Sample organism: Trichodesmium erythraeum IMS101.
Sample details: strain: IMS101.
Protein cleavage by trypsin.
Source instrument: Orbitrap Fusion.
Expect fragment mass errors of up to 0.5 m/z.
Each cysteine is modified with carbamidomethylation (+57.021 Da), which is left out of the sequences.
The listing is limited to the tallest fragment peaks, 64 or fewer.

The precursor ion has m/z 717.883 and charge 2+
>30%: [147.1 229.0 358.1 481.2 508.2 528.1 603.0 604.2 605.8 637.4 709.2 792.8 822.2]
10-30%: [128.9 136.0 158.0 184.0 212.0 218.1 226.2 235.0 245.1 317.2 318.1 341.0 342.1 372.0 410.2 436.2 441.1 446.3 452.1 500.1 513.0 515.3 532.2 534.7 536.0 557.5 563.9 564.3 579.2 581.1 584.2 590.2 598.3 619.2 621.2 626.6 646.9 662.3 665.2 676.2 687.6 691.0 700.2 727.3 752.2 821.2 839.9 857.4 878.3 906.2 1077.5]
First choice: NNEAGKLEVYVAK (0.99)
Modified residues: none; Chemical formula: C63H103N17O21; Calculated mass: 1433.7514 Da; Bonds covered: 7 of 12; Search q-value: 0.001; Source protein: NifT/FixU (Tery_4128, Q10X88); Protein positions: 7-19; Observed mass: 1433.751 Da
Annotation: Imm-Y 136.0, y1 147.1, b2-NH3 212.0, y2 218.1, b2 229.0, y3 317.2, b3-NH3 341.0, b3 358.1, y5 579.2, y11++ 604.2, precursor-H2O++ 709.2, b7 727.3, y10 1077.5